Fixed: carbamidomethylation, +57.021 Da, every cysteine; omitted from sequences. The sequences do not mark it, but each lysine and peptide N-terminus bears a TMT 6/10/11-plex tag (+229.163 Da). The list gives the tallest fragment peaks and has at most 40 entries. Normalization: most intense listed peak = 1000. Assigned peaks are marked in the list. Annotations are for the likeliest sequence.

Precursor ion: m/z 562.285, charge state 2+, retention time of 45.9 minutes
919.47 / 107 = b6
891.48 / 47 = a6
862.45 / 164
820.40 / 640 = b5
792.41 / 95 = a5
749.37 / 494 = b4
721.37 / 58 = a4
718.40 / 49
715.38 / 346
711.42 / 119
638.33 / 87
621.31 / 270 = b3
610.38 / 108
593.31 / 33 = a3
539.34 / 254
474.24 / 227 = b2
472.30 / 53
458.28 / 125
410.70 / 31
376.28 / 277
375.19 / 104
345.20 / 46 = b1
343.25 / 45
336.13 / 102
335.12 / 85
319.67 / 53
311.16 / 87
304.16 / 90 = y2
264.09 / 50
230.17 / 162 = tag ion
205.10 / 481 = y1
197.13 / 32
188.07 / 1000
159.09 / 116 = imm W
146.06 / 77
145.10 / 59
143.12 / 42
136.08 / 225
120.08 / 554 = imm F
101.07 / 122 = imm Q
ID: DEFQAVW
Probability: 99%
Mods: only the fixed ones
Formula: C50[13C]4H75N10[15N]O15
Calculated mass: 1122.5549 Da
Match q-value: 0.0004
Species: Oceanidesulfovibrio marinus
Precursor neutral mass: 1122.555 Da
Residues the ladder does not order: none

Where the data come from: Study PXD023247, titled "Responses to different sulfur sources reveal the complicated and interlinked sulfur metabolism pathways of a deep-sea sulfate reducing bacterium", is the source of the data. In terms of species, the sample is from Oceanidesulfovibrio marinus. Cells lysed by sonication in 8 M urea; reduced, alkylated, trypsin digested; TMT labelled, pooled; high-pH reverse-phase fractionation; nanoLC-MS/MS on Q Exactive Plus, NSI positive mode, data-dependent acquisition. Sample conditions: run type: fraction series; strain: CS1; material: cells. The proteins were cleaved with trypsin. Data were collected with HCD fragmentation on Q Exactive Plus.